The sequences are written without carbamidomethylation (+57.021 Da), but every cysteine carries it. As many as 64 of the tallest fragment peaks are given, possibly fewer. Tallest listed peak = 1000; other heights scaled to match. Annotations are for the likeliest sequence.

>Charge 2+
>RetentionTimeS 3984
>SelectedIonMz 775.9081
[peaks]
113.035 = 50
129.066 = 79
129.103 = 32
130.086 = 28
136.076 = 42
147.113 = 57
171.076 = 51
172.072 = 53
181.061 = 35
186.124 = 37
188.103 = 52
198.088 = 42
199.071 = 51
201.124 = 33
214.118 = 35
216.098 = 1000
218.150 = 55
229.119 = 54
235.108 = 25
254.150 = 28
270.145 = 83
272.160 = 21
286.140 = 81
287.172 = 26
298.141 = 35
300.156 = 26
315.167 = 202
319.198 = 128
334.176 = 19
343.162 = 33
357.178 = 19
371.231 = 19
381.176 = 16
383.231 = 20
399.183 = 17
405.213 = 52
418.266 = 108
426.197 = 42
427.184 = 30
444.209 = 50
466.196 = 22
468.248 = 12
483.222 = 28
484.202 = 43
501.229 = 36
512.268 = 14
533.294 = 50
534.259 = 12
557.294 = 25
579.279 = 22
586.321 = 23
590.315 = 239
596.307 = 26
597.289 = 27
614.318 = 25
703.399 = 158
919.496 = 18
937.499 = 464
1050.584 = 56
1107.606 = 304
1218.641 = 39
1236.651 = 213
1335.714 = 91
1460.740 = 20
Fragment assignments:
| m/z | ion |
|---|---|
| 147.113 | y1 +K |
| 218.150 | y2 +A |
| 319.198 | y3 +T |
| 418.266 | y4 +V |
| 533.294 | y5 +D |
| 590.315 | y6 +G |
| 703.399 | y7 +I |
| 937.499 | y9 +YA |
| 1050.584 | y10 +I |
| 1107.606 | y11 +G |
| 1236.651 | y12 +E |
| 1335.714 | y13 +V |
| 216.098 | b2 +TN |
| 315.167 | b3 +V |
| 444.209 | b4 +E |
| 501.229 | b5 +G |
| 614.318 | b6 +I |
| 129.103 | y1-H2O |
| 130.086 | y1-NH3 |
| 201.124 | y2-NH3 |
| 919.496 | y9-H2O |
| 1218.641 | y12-H2O |
| 198.088 | b2-H2O |
| 199.071 | b2-NH3 |
| 298.141 | b3-NH3 |
| 426.197 | b4-H2O |
| 427.184 | b4-NH3 |
| 483.222 | b5-H2O |
| 484.202 | b5-NH3 |
| 596.307 | b6-H2O |
| 597.289 | b6-NH3 |
| 188.103 | a2 |
| 287.172 | a3 |
| 586.321 | a6 |
| 186.124 | internal NV-CO |
| 214.118 | internal NV |
| 229.119 | internal VE |
| 235.108 | internal YA |
| 254.150 | internal VTA-H2O |
| 272.160 | internal VTA |
| 286.140 | internal VEG |
| 300.156 | internal EGI |
| 334.176 | internal GIY |
| 343.162 | internal NVE |
| 357.178 | internal AIGD |
| 405.213 | internal GIYA |
| 136.076 | Y immonium |
Assignment: TNVEGIYAIGDVTAK
Confidence in the match: almost certain
Modified residues: none
Molecular formula: C68H111N17O24
Precursor error: +1.8 ppm
Matched intensity: 89%
Measured neutral mass: 1549.802 Da
Residues the ladder does not order: T1-N2, Y7-A8

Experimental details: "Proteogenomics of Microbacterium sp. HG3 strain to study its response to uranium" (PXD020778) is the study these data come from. Species of origin: Microbacterium sp. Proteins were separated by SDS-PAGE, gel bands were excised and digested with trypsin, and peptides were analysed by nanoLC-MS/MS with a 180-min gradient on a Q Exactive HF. Recorded for this sample: strain: HG3. Enzymatic digestion was performed using trypsin. Measurements were performed with Q Exactive HF as the instrument.